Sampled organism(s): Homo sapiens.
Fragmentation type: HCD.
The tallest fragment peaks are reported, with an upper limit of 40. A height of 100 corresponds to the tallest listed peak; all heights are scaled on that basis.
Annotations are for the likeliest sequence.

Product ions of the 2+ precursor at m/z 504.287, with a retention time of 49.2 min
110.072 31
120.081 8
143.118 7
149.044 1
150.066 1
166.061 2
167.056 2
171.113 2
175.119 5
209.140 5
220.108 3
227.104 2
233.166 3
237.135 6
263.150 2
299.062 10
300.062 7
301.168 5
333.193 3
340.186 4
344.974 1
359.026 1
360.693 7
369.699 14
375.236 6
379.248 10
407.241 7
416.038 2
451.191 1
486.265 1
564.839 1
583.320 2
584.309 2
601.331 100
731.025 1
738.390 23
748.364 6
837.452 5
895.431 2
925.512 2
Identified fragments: 110.072: imm H, 143.118: a2+, 171.113: b2+, 175.119: y1+, 209.140: int VH-CO, 227.104: int PE, 237.135: int VH, 301.168: y5++, 340.186: int PEL, 360.693: y6-H2O++, 369.699: y6++, 375.236: y3+, 379.248: a4+, 407.241: b4+, 486.265: y4-H2O+, 583.320: y5-H2O+, 584.309: y5-NH3+, 601.331: y5+, 738.390: y6+, 837.452: y7+
Candidate: GLVHPELSR
Probability correct: 0.99
Competing matches: none in contention
PTMs: none
Chemical formula: C44H74N14O13
Calculated mass: 1006.5560 Da
Explained intensity: 81%
Species: Homo sapiens
Precursor neutral mass: 1006.559 Da
Residues the ladder does not order: G1-L2, P5-E6, L7-S8